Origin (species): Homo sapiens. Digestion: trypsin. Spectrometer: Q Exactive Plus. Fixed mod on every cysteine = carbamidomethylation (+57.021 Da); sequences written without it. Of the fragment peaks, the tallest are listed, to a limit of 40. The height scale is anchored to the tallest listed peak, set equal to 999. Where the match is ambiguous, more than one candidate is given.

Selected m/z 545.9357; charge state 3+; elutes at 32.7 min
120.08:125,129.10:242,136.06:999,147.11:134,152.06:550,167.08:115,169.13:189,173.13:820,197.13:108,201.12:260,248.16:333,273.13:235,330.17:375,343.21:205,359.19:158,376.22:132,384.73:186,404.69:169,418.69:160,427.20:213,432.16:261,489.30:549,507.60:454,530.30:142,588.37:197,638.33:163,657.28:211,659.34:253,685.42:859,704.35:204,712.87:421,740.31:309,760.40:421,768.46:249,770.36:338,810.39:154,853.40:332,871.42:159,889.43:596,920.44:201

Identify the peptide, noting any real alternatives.
* ICRDPQT[Phospho]PVLQTK (high, 99%)

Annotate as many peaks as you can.
685.42 → y6
489.30 → y4
712.87 → y12-H3PO4++
770.36 → b6
248.16 → y2
853.40 → b7-H3PO4
432.16 → CRD internal
768.46 → y7-H3PO4
129.10 → y1-H2O
273.13 → b4++
427.20 → b7-H3PO4++
343.21 → y6++
588.37 → y5
384.73 → y7-H3PO4++
359.19 → y3-NH3
147.11 → y1
376.22 → y3